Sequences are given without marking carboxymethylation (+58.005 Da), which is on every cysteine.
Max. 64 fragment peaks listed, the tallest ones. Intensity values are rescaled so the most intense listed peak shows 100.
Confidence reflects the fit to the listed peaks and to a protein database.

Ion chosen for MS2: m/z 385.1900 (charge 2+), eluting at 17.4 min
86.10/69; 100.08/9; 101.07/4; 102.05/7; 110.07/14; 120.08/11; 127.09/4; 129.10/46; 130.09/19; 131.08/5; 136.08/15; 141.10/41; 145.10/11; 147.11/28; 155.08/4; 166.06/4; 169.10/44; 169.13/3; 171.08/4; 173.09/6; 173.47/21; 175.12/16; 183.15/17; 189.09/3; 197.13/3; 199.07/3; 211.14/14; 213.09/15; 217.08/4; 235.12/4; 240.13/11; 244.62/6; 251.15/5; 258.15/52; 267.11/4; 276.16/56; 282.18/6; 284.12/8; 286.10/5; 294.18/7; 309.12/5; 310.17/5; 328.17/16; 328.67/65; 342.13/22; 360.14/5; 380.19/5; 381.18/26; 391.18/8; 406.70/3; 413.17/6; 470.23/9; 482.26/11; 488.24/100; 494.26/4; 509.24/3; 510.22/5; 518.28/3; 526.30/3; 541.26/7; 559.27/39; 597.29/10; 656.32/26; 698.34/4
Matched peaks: 147.11 y1 +K | 294.18 y2 +F | 482.26 y4 +TS | 597.29 y5 +D | 698.34 y6 +T | 173.09 b2 +AT | 129.10 y1-H2O | 130.09 y1-NH3 | 155.08 b2-H2O | 145.10 a2 | 120.08 imm. F
Leading candidate: ATDTSFK
P(correct): 0.90
Competing matches: -
Formula: C33H52N8O13 | Calculated monoisotopic mass: 768.3654 Da | Mass error: +0.1 ppm | Explained intensity: 16% | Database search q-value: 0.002 | Observed mass: 768.365 Da

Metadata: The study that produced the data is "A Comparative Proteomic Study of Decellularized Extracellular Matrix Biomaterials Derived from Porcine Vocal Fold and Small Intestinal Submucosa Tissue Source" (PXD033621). Origin (species): Sus scrofa. Conditions of this sample: material: vocal fold; treatment: native (not decellularized). Protease: trypsin. MS/MS acquired on Orbitrap Fusion.